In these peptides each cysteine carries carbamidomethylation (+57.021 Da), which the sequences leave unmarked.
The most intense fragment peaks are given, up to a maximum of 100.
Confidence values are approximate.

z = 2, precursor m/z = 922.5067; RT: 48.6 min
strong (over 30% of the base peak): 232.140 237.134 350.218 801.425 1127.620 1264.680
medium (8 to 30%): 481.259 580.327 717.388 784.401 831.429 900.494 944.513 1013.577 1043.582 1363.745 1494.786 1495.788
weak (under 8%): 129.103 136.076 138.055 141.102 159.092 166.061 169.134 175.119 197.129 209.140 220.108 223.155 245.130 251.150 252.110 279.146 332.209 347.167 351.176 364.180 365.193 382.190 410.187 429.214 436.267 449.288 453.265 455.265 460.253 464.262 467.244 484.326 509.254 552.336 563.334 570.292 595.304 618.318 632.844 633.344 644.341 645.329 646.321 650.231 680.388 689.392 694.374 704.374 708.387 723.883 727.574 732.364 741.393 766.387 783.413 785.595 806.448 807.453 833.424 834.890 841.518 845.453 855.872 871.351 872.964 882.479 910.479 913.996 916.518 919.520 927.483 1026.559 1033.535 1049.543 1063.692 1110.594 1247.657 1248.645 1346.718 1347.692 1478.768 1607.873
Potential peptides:
1) VHLMVHNLVPPFLDGR (confidence 99%)
Modified residues: none | Formula: C85H134N24O20S | Theoretical neutral mass: 1842.9927 Da | Matched intensity: 83% | From protein: Pre-mRNA-splicing factor ATP-dependent RNA helicase PRP16 (DHX38, Q92620) | Residues: 405-420 | Protein's organism: Homo sapiens | Neutral mass: 1842.999 Da | Residues the ladder does not order: P11-F12
Peak assignments:
| m/z | ion |
|---|---|
| 169.134 | internal-VP-CO |
| 175.119 | y1 |
| 197.129 | internal-VP |
| 209.140 | a2 |
| 223.155 | internal-HL-CO |
| 232.140 | y2 |
| 237.134 | b2 |
| 245.130 | internal-LM |
| 251.150 | internal-HL |
| 252.110 | internal-HN |
| 332.209 | b3-H2O |
| 347.167 | y3 |
| 350.218 | b3 |
| 351.176 | internal-VHN |
| 365.193 | internal-HNL |
| 382.190 | internal-HLM |
| 453.265 | a4 |
| 455.265 | internal-PPFL |
| 460.253 | y4 |
| 464.262 | internal-VHNL |
| 481.259 | b4 |
| 552.336 | a5 |
| 570.292 | internal-PPFLD |
| 580.327 | b5 |
| 632.844 | y11 2+ |
| 633.344 | y11 2+ isotope |
| 689.392 | a6 |
| 704.374 | y6 |
| 717.388 | b6 |
| 783.413 | y7-H2O |
| 784.401 | y7-NH3 |
| 801.425 | y7 |
| 831.429 | b7 |
| 872.964 | y15 2+ |
| 882.479 | y8-H2O |
| 900.494 | y8 |
| 913.996 | parent-NH3 2+ |
| 916.518 | a8 |
| 927.483 | b8-NH3 |
| 944.513 | b8 |
| 1013.577 | y9 |
| 1026.559 | b9-NH3 |
| 1043.582 | b9 |
| 1110.594 | y10-NH3 |
| 1127.620 | y10 |
| 1247.657 | y11-NH3 |
| 1264.680 | y11 |
| 1346.718 | y12-NH3 |
| 1363.745 | y12 |
| 1494.786 | y13 |
| 1495.788 | y13 isotope |
| 1607.873 | y14 |

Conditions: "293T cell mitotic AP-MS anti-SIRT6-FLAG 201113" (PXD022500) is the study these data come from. The sample is from Homo sapiens. Sample details: strain: HEK293T; material: cells; treatment: paclitaxel (mitotic arrest); time: mitosis; medium: DMEM with 10% fetal bovine serum; extract: anti-FLAG immunoprecipitation, in-gel digest. The proteins underwent trypsin digestion. The mass spectrometer used was Q Exactive HF, with HCD as the fragmentation method.